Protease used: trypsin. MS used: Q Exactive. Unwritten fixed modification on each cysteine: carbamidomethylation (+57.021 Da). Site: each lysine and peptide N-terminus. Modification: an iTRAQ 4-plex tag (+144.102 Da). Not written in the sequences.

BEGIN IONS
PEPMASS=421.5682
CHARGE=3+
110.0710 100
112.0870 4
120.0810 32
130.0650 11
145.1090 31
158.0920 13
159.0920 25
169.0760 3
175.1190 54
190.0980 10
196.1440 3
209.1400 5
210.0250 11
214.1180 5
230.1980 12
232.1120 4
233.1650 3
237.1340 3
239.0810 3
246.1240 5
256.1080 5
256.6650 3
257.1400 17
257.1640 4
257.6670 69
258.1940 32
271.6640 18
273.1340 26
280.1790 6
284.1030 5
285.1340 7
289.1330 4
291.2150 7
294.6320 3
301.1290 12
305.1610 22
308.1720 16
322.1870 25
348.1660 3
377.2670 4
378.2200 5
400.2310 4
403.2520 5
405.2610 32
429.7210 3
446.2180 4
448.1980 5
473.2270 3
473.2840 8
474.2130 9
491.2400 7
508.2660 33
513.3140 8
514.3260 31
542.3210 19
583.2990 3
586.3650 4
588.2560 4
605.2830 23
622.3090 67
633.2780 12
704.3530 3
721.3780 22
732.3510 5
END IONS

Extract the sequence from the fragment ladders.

For the precursor at m/z 421.5682 in charge state 3+, the neutral mass is 1261.683 Da.

y series, C-terminal end first, starting from the mass of water plus a proton (19.018):
y1 175.1190: +156.1012 = R
y2 322.1870: +147.0680 = F
y3 508.2660: +186.0790 = W
y4 622.3090: +114.0430 = N
y5 721.3780: +99.0690 = V
MH+ exceeds the last y ion by 541.31, corresponding to an unassigned stretch

b ladder, read from the N-terminal end, beginning with a proton (1.007):
b1 258.1940: +257.1867 = L/I with the terminal +144.10
b2 405.2610: +147.0670 = F
b3 542.3210: +137.0600 = H

The matched sequence, IFHVNWFR, has a theoretical mass of 1261.684 Da. The masses do not tell L from I, so that choice is not read from the ladders.

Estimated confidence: very strong
What each peak is: immonium H = 110.0710 | immonium R-NH3 = 112.0870 | immonium F = 120.0810 | cleaved tag = 145.1090 | y1-NH3+ = 158.0920 | immonium W = 159.0920 | y1+ = 175.1190 | HV-CO internal = 209.1400 | VN internal = 214.1180 | a1+ = 230.1980 | HV internal = 237.1340 | y3-NH3++ = 246.1240 | FH-CO internal = 257.1400 | b1+ = 258.1940 | b3++ = 271.6640 | NW-CO internal = 273.1340 | FH internal = 285.1340 | NW internal = 301.1290 | y2-NH3+ = 305.1610 | y2+ = 322.1870 | a2+ = 377.2670 | b5++ = 378.2200 | b2+ = 405.2610 | y6++ = 429.7210 | NWF internal = 448.1980 | y3-NH3+ = 491.2400 | y3+ = 508.2660 | a3+ = 514.3260 | b3+ = 542.3210 | y4-NH3+ = 605.2830 | y4+ = 622.3090 | y5-NH3+ = 704.3530 | y5+ = 721.3780